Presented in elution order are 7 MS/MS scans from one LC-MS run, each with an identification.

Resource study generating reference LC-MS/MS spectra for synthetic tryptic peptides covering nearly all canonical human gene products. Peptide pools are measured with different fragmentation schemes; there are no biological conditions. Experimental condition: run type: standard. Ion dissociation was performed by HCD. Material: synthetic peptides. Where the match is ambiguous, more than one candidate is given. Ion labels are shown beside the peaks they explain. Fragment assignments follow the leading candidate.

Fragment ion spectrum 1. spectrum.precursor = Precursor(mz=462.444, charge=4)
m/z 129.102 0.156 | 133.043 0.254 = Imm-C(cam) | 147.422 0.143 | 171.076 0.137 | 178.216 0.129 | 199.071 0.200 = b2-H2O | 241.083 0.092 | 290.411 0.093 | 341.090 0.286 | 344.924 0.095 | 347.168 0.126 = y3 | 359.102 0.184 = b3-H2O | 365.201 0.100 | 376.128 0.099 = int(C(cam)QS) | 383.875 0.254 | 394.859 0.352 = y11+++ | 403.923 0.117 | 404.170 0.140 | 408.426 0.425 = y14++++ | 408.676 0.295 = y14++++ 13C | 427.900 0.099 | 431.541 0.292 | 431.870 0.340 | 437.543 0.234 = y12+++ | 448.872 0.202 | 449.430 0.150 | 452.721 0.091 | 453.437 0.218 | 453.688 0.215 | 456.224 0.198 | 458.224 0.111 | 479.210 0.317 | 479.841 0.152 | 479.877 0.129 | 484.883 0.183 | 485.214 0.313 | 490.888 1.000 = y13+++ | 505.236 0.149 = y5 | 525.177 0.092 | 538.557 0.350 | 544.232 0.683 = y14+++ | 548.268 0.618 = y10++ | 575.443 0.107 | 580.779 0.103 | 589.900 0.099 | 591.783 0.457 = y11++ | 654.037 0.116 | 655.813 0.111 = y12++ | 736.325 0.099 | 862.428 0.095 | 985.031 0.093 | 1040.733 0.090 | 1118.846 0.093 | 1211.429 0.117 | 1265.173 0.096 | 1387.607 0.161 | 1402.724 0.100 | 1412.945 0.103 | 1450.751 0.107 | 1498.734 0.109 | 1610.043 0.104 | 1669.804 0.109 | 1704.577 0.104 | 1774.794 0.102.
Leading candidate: ESC(cam)C(cam)QSPHRAESAGDR (confidence 90%)
Formula: C69H111N27O29S2 | Cleavages seen: 7 of 15

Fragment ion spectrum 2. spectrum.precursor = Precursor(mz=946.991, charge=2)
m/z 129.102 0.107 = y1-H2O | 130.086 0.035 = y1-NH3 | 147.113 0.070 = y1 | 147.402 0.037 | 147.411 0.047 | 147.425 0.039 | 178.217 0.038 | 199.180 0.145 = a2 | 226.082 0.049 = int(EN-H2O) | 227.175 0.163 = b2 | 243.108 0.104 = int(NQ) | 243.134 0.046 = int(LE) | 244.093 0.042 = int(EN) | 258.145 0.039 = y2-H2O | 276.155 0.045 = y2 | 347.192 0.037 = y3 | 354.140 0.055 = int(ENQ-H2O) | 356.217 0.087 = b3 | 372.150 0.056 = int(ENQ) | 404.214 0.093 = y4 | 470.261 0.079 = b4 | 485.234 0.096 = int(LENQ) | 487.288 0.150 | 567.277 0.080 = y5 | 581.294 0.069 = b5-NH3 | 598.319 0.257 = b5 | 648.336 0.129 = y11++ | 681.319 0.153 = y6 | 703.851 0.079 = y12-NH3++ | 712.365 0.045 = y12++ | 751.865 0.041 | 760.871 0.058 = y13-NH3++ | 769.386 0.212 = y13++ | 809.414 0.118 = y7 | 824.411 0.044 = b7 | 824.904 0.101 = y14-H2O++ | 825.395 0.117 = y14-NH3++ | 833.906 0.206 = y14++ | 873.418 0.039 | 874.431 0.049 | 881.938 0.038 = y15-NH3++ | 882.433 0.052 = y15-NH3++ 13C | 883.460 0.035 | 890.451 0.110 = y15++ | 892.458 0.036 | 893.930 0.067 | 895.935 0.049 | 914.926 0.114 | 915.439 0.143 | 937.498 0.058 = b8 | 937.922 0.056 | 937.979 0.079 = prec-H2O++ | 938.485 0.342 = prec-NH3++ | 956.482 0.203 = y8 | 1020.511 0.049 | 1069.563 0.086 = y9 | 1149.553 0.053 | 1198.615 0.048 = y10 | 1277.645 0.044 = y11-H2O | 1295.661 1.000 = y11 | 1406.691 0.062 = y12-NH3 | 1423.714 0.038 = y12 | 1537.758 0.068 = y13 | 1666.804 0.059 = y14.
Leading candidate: ILENQPEIFKNYGAEK (confidence 99%)
Formula: C86H133N21O27 | Cleavages seen: 15 of 15

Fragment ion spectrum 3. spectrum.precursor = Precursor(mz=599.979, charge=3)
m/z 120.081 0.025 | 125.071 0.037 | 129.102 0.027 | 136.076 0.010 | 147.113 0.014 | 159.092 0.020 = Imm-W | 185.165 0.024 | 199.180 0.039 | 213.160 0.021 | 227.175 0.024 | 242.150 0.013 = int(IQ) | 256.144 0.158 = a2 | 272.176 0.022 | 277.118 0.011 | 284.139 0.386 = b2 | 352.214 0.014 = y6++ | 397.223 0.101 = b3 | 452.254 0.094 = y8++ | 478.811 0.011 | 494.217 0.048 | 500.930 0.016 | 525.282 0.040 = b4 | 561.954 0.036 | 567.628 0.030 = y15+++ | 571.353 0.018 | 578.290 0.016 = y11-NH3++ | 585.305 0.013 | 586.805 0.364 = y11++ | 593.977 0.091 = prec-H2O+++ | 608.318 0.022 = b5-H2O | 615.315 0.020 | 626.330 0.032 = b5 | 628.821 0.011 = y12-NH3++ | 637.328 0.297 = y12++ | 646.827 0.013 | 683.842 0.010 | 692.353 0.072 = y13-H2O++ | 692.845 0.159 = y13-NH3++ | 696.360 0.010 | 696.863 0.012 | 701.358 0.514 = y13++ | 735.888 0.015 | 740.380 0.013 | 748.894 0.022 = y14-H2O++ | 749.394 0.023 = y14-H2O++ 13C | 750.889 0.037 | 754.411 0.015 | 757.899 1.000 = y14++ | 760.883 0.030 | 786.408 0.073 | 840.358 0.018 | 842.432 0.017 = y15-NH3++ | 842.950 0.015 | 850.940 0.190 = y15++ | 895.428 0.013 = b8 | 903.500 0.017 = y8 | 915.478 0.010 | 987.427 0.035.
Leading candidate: PWIQTPGDAELTRTGR (confidence 90%)
Formula: C78H124N24O25 | Cleavages seen: 7 of 15

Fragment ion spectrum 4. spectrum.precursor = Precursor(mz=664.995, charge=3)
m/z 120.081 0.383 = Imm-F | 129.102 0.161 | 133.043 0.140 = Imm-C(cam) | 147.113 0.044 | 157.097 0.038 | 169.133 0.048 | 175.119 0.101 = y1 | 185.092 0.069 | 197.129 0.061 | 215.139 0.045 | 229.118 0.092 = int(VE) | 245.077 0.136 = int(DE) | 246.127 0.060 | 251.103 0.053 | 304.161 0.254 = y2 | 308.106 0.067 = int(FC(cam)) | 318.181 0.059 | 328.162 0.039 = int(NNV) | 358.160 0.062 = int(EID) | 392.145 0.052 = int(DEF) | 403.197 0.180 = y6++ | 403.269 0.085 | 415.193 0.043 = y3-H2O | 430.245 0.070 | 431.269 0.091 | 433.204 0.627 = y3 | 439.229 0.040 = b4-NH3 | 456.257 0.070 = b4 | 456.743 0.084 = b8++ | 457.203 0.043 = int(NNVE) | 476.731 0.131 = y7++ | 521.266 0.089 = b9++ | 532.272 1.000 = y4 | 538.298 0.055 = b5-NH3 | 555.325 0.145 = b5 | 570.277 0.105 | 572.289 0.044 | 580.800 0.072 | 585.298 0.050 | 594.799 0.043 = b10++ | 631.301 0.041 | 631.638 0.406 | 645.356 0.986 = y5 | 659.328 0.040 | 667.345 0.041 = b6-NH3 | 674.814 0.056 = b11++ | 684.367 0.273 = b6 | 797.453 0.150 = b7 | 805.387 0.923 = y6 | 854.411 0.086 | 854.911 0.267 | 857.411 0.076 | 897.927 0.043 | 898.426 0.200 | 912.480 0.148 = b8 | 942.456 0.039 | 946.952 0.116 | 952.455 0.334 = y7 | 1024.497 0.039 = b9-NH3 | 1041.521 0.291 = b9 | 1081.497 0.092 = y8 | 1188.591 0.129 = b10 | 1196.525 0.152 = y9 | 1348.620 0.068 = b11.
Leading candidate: VKNNVEIDEFC(cam)LVEER (confidence 95%)
Formula: C85H137N23O30S | Cleavages seen: 12 of 15

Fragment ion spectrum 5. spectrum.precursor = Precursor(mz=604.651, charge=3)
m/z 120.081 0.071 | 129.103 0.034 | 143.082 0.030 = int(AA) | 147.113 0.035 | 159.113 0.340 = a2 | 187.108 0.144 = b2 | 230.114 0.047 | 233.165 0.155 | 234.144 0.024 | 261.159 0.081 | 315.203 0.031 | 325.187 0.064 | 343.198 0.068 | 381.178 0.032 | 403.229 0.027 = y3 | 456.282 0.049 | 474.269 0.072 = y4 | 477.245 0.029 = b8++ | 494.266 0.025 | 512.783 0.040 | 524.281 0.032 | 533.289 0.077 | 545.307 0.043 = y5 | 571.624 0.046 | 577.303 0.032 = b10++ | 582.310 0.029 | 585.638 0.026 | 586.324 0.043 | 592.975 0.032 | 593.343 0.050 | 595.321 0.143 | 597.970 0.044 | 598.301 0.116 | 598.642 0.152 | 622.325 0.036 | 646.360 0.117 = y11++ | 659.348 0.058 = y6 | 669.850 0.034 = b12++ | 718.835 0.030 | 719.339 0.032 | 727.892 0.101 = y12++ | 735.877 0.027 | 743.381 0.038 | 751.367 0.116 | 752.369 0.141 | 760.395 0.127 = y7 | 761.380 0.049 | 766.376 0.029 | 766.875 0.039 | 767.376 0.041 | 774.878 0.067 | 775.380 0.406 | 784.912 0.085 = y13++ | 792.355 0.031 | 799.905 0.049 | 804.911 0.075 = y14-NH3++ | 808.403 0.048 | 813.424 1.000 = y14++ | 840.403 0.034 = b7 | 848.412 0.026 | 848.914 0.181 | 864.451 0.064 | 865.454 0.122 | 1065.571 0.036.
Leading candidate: SVGNYYRLVTNAALDR (confidence 99%)
Formula: C79H126N24O25 | Cleavages seen: 11 of 15

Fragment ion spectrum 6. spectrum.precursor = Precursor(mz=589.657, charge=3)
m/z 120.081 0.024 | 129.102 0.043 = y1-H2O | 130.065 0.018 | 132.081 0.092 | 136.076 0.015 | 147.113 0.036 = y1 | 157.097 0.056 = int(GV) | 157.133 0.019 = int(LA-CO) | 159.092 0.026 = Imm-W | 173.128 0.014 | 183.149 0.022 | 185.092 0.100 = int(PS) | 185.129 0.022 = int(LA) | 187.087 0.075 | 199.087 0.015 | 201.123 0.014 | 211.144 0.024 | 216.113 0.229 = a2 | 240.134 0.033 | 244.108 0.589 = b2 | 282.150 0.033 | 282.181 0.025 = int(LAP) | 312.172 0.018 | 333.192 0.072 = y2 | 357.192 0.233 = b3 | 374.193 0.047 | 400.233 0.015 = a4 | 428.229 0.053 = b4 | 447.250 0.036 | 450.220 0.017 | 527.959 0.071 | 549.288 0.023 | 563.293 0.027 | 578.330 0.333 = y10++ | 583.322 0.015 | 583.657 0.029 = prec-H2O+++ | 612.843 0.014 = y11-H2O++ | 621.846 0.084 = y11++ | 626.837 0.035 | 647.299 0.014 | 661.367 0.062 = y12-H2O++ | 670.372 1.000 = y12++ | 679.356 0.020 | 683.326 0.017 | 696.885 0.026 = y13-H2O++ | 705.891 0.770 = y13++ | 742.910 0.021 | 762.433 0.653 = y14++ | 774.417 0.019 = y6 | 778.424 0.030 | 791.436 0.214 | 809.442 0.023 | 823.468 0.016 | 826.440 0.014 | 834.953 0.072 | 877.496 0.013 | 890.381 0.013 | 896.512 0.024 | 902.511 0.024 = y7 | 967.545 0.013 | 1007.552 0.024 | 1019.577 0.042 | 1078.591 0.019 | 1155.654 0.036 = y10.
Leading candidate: GWLAPSPGVKEQAIWK (confidence 99%)
Formula: C84H127N21O21 | Cleavages seen: 9 of 15

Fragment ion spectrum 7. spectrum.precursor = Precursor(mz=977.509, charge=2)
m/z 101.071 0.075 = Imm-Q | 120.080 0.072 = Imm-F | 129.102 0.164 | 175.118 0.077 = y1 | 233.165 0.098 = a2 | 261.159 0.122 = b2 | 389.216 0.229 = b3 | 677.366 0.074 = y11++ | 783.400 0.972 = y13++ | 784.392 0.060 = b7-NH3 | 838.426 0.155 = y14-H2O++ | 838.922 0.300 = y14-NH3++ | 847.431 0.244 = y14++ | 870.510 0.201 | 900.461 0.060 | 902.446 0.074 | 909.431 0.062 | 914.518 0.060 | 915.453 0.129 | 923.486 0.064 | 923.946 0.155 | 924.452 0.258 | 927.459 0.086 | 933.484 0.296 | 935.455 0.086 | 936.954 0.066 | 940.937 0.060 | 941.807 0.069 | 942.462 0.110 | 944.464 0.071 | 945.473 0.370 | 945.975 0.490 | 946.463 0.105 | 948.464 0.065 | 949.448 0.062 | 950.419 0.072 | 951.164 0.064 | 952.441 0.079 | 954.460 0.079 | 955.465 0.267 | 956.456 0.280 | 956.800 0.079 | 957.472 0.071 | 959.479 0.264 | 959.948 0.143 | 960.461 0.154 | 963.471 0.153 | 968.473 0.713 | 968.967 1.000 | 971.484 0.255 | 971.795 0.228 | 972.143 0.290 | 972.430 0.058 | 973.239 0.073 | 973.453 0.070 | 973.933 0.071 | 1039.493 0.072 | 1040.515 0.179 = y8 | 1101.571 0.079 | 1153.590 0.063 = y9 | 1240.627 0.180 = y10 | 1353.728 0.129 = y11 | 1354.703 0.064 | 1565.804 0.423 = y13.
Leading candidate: FLQPDISIGKQEFFER (confidence 90%)
Formula: C91H136N22O26 | Cleavages seen: 7 of 15